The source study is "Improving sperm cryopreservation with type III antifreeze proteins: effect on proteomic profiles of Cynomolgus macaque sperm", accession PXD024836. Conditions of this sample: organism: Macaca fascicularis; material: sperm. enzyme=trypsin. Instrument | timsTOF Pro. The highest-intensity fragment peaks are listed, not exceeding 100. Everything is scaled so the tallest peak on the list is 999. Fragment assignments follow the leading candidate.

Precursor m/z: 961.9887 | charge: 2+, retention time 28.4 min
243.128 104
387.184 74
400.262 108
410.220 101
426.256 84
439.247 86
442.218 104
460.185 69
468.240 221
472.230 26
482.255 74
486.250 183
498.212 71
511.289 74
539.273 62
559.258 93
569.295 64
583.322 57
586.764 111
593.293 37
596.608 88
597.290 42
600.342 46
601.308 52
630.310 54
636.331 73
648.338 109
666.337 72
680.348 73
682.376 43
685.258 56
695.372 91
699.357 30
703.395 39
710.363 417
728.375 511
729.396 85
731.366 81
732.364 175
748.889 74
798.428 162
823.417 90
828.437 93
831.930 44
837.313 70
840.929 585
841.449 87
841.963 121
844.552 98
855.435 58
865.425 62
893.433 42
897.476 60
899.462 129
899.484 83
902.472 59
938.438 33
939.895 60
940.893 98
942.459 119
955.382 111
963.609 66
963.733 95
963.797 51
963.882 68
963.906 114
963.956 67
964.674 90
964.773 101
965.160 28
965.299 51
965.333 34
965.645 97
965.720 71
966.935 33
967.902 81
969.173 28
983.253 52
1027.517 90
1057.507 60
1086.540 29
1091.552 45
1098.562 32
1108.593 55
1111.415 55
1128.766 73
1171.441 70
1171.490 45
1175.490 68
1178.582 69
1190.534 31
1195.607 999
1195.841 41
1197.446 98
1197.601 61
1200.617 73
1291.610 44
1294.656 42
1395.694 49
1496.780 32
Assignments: 400.26 y3 +KPR | 798.43 y6 +PWD | 899.46 y7 +T | 1027.52 y8 +Q | 1098.56 y9 +A | 1195.61 y10 +P | 1294.66 y11 +V | 1496.78 y13 +TT | 748.89 y13^2+ | 840.93 y15^2+ +PS | 243.13 b2 +IE | 728.38 b7 | 1178.58 y10-17 | 831.93 y15-18^2+ | 710.36 b7-18 | 387.18 int PSTT | 486.25 int PSTTV
Peptide matches: {"IEPSTTVPAQTPWDKPR": 0.99}
PTMs: none | Elemental formula: C86H135N23O27 | Mass error: -14.0 ppm | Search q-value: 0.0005 | Neutral mass: 1921.963 Da | Residues whose order the peaks leave open: I1-E2, P3-S4, P12-D14, K15-R17